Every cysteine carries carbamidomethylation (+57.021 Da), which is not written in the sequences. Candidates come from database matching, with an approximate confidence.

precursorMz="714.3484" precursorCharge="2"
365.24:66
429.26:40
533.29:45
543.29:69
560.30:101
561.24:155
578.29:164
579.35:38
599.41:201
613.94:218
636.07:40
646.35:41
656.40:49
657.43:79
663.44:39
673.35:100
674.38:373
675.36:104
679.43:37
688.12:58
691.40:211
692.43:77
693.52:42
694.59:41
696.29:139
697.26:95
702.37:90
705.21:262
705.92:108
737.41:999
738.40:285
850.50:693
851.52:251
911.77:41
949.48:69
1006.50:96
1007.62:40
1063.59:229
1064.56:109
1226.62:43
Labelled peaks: 737.41 -> y7, 850.50 -> y8, 674.38 -> b7-NH3, 738.40 -> y7 isotope, 705.21 -> precursor-H2O²⁺, 851.52 -> y8 isotope, 1063.59 -> y11, 613.94 -> y12²⁺, 691.40 -> b7, 578.29 -> b6, 561.24 -> b6-NH3, 1064.56 -> y11 isotope, 675.36 -> b7-NH3 isotope, 560.30 -> b6-H2O, 673.35 -> b7-H2O, 1006.50 -> y10, 657.43 -> y13²⁺, 692.43 -> b7 isotope, 949.48 -> y9, 365.24 -> b3, 1226.62 -> y12, 1007.62 -> y10 isotope, 663.44 -> a7, 579.35 -> b6 isotope
Ranking:
  NSYGGVLPTGSYGR 99%
PTMs: none
Elemental formula: C62H94N18O21
Monoisotopic mass: 1426.6841 Da
Error: -1.3 ppm
Explained intensity: 81%
Backbone bonds with an ion: 7 of 13
Neutral mass: 1426.682 Da

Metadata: In terms of species, the sample is from Magallana gigas. Sample details: material: gill mitochondria; extract: phosphoprotein-enriched mitochondrial proteins. Protein digestion was performed with trypsin. Peptide fragmentation: CID. Fragment m/z values are accurate only to about 0.5.